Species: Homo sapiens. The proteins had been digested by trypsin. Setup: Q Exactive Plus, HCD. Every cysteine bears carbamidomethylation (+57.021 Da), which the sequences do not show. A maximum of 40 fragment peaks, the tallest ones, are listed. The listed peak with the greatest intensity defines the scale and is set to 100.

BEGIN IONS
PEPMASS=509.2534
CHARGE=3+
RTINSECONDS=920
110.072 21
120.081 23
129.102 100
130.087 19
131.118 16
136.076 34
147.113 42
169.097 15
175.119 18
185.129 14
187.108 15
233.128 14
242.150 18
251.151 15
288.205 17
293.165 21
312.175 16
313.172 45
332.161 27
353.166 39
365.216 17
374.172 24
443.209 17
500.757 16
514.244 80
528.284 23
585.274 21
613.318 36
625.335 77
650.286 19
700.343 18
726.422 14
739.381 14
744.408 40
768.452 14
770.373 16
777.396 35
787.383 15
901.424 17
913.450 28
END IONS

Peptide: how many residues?
Peptide length = 14 residues.

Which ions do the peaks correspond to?
129.102 y1-H2O+, 514.244 b5+, 625.335 y5+, 313.172 y5++, 147.113 y1+, 613.318 b6+, 136.076 Imm-Y, 913.450 y8+, 332.161 int(PYA), 528.284 y4+, 120.081 Imm-F, 130.087 y1-NH3+, 700.343 b7+, 365.216 y3+, 901.424 b9+, 443.209 b4+, 787.383 b8+, 187.108 int(VS), 169.097 b2-NH3+, 739.381 y6+

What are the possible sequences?
KGPCAVSSNPYAFK (confidence 99%)

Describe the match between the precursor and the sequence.
Calc. m/z 509.2538, error -0.7 ppm.

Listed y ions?
y1, y3, y4, y5, y6 and y8.

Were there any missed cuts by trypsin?
The peptide has 1, after K1.